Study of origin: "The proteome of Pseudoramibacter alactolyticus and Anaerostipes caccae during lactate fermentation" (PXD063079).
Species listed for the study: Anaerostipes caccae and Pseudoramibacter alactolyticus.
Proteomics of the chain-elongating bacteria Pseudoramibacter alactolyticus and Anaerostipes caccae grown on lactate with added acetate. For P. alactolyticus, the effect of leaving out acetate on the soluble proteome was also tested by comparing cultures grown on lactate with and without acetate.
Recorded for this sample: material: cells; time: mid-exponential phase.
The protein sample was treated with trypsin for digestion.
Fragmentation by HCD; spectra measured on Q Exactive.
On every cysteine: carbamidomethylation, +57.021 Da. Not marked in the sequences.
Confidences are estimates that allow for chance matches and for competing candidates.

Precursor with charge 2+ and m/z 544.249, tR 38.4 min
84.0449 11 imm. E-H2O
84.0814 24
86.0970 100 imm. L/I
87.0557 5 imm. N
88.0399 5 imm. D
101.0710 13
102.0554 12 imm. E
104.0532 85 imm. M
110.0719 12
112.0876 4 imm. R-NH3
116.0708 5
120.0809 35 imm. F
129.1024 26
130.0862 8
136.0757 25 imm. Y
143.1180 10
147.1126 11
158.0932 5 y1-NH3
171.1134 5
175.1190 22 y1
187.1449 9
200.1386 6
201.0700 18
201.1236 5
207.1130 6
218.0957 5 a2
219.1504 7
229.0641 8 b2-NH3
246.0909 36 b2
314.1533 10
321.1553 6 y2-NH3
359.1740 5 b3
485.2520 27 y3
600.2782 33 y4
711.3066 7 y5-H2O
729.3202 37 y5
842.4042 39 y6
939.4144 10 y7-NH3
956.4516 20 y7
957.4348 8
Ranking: {"MNLEDFYR": "very high"}
Elemental formula: C48H70N12O15S | Theoretical neutral mass: 1086.4804 Da | Share of listed intensity explained: 75% | Bonds covered: 6 of 7 | Taxon: Anaerostipes caccae | Observed mass: 1086.483 Da